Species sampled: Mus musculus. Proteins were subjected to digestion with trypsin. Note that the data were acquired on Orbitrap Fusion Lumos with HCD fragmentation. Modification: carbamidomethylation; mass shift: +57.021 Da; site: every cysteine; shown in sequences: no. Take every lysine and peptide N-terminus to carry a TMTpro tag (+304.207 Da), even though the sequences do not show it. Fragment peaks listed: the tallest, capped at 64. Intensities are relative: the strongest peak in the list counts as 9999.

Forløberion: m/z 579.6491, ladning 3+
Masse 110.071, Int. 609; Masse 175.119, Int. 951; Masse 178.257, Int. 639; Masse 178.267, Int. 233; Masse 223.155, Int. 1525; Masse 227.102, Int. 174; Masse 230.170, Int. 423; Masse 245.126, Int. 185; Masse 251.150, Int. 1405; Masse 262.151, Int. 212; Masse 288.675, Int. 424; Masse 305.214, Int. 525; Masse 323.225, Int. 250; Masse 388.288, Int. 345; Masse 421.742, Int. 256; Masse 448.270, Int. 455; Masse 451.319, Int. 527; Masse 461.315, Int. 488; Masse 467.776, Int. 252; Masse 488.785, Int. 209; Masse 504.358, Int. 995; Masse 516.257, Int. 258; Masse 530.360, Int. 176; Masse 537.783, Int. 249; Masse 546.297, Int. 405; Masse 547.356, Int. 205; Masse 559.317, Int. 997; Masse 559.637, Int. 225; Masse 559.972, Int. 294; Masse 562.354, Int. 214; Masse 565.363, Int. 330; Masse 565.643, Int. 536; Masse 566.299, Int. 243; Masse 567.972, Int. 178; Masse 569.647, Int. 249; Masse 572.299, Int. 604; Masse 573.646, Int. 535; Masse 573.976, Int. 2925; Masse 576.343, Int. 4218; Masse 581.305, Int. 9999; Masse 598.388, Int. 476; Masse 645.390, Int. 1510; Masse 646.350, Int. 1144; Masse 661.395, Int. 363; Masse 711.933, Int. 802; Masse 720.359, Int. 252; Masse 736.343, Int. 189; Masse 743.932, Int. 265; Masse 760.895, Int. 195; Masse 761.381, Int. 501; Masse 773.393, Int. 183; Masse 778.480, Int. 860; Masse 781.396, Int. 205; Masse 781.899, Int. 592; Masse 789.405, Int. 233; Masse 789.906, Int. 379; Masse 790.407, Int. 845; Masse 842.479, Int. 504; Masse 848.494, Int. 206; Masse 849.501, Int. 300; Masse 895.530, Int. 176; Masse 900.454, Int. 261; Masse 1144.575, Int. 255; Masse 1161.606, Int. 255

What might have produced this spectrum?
{"RDPFRDSPLSSR": 0.98}

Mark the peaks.
175.119 y1, 245.126 y2-NH3, 262.151 y2, 288.675 b2 2+, 305.214 tag ion, 461.315 b1, 488.785 b5 2+, 516.257 internal DPFR, 537.783 b6-NH3 2+, 546.297 b6 2+, 559.317 y5, 572.299 y10-H2O 2+, 573.646 p-H2O 3+, 573.976 p-NH3 3+, 576.343 b2, 581.305 y10 2+, 646.350 y6, 761.381 y7, 900.454 y8-NH3, 1144.575 y10-NH3, 1161.606 y10

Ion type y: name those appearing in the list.
y1, y2, y5, y6, y7 and y10.

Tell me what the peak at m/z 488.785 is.
The m/z 488.785 peak is b5 2+, meaning the first 5 residues (RDPFR), charge 2+.

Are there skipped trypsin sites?
Missed cleavage count: 2; located after R1 and R5.